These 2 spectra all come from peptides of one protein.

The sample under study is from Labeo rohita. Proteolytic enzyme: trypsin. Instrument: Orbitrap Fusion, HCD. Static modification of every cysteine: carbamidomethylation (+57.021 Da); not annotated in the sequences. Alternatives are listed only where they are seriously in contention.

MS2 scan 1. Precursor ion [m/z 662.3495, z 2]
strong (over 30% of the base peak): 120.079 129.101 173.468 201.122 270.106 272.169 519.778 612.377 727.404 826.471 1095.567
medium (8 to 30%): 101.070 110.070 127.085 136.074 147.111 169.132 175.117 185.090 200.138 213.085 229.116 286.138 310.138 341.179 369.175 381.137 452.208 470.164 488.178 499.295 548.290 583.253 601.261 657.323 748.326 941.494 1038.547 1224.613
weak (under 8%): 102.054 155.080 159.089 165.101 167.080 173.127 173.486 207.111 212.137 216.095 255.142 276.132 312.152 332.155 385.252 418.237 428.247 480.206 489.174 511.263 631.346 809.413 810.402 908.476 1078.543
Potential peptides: {"VEGPDVDINLPR": 0.99}
Fragment matches:
175.117: y1
272.169: y2
385.252: y3
499.295: y4
612.377: y5
727.404: y6
826.471: y7
941.494: y8
1038.547: y9
519.778: y9^2+
1095.567: y10
548.290: y10^2+
1224.613: y11
229.116: b2
286.138: b3
255.142: y2-NH3
511.263: y9-NH3^2+
1078.543: y10-NH3
480.206: b5-H2O
201.122: a2
127.085: int(GP-CO)
155.080: int(GP)
185.090: int(PD-CO)
213.085: int(PD)
270.106: int(GPD)
312.152: int(PDV)
369.175: int(GPDV)
102.054: imm(E)

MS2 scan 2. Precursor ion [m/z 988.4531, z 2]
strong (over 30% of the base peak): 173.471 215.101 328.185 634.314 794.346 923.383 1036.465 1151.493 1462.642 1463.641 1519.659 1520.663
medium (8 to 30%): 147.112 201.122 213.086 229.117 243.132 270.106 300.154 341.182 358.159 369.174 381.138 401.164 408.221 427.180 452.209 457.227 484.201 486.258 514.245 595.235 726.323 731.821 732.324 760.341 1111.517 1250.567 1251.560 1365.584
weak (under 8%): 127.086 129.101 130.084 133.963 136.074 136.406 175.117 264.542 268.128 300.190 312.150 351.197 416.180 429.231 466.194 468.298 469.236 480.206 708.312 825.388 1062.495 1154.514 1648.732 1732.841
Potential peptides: {"VDIEGPDVDIECPEGGFK": 0.99}
Fragment matches:
147.112: y1
351.197: y3
408.221: y4
634.314: y6
794.346: y7
923.383: y8
1036.465: y9
1151.493: y10
1250.567: y11
1365.584: y12
1462.642: y13
731.821: y13^2+
1519.659: y14
760.341: y14^2+
215.101: b2
328.185: b3
457.227: b4
514.245: b5
726.323: b7
825.388: b8
129.101: y1-H2O
130.084: y1-NH3
708.312: b7-H2O
300.190: a3
429.231: a4
201.122: int(DI-CO)
213.086: int(PD)
229.117: int(DI)
243.132: int(IE)
270.106: int(GPD)
300.154: int(IEG)
312.150: int(PDV)
358.159: int(DIE)
369.174: int(GPDV)
427.180: int(PDVD)
732.324: y13^2+ 13C
1251.560: y11 13C
1463.641: y13 13C
1520.663: y14 13C

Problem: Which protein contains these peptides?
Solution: Neuroblast differentiation-associated AHNAK isoform X1 (ROHU_014475, A0A498NU79).